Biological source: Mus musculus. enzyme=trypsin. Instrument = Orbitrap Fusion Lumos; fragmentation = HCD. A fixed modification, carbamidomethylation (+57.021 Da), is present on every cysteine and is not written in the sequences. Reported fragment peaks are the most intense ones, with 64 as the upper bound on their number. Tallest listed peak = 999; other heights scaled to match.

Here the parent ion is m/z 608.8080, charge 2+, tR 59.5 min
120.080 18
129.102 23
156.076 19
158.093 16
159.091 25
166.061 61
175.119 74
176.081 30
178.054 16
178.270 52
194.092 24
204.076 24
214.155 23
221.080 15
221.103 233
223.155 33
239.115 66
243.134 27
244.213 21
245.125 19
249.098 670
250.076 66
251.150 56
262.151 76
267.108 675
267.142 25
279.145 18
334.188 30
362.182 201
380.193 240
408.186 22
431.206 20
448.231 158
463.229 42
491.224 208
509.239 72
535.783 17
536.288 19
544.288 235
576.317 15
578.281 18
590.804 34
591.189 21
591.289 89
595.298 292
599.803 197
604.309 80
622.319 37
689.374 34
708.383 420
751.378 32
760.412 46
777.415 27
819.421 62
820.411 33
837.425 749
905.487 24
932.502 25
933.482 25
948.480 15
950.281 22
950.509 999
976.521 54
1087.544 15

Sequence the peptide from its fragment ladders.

Precursor (2+) at m/z 608.8080: neutral mass 1215.601 Da.

y ladder as read from the C-terminus, with water plus a proton (19.018) as the base:
y1 175.119: +156.101 = R
y2 262.151: +87.032 = S
y3 448.231: +186.080 = W
y4 595.298: +147.067 = F
y5 708.383: +113.085 = L/I
y6 837.425: +129.042 = E
y7 950.509: +113.084 = L/I
Between the last y ion and the whole peptide (MH+): 266.10 = possibly E + H (order not shown)

Stepping through the b ions from the N-terminus, beginning from a proton (1.007):
b2 267.108: +266.101 = possibly E + H (order not shown)
b3 380.193: +113.085 = L/I
b4 509.239: +129.046 = E
b5 622.319: +113.080 = L/I

Reading, N- to C-terminus: {266.101}LELFWSR (unresolved stretches are given as masses). Any L could be I.

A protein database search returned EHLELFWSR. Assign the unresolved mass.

266.101 Da is EH, whose residues add up to 266.102.
Peptide mass: 1215.604 Da (calculated).

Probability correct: 99%
Peaks accounted for:
- y1, 175.119
- y2, 262.151
- y3, 448.231
- y4, 595.298
- y5, 708.383
- y6, 837.425
- y7, 950.509
- y8++, 544.288
- b2, 267.108
- b3, 380.193
- b4, 509.239
- b5, 622.319
- y1-NH3, 158.093
- y2-NH3, 245.125
- y3-NH3, 431.206
- y6-H2O, 819.421
- y7-H2O, 932.502
- y7-NH3, 933.482
- b2-H2O, 249.098
- b3-H2O, 362.182
- b4-H2O, 491.224
- b5-H2O, 604.309
- b6-H2O, 751.378
- a2, 239.115
- precursor-H2O++, 599.803
- internal HL-CO, 223.155
- internal LE, 243.134
- internal HL, 251.150
- imm. F, 120.080
- imm. W, 159.091